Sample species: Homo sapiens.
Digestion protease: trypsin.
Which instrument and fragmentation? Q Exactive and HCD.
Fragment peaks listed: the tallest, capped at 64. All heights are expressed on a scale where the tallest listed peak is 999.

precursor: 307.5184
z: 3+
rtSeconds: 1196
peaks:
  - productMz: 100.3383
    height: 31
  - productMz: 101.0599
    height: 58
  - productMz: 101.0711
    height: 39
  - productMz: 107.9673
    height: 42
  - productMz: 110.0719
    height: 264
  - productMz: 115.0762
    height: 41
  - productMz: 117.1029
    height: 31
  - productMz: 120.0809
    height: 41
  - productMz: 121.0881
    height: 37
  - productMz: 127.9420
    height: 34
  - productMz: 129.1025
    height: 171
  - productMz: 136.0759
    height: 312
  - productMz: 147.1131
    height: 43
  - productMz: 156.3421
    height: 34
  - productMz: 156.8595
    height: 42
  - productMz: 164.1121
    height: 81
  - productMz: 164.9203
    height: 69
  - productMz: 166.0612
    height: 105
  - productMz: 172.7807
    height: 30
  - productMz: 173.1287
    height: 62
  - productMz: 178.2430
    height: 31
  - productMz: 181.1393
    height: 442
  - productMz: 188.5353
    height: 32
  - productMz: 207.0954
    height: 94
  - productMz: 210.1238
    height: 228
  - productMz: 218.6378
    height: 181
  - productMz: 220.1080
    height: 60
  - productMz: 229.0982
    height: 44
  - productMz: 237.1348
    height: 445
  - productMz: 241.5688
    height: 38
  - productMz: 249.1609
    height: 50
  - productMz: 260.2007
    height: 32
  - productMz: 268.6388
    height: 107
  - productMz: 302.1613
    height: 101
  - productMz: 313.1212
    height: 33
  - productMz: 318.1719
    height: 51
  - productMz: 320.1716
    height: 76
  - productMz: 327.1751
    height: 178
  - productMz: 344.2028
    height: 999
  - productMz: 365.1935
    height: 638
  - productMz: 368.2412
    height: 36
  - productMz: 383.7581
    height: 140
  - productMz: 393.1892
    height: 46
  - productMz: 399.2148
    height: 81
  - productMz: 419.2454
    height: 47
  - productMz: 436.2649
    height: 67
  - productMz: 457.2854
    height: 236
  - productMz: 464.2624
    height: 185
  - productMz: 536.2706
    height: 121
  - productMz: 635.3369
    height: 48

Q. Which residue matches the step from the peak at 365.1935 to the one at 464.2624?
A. The gap amounts to 99.0689; the matching residue is valine (V) at residue mass 99.0684.

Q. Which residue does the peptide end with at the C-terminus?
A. The residue is arginine (R).

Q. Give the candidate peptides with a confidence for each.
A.
1) VHQVLYR[+6.0201] (almost certain, 98%)

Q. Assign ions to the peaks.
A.
101.0711: imm(Q)
110.0719: imm(H)
136.0759: imm(Y)
164.1121: y1-NH3
181.1393: y1
237.1348: b2
327.1751: y2-NH3
344.2028: y2
365.1935: b3
436.2649: a4
457.2854: y3
464.2624: b4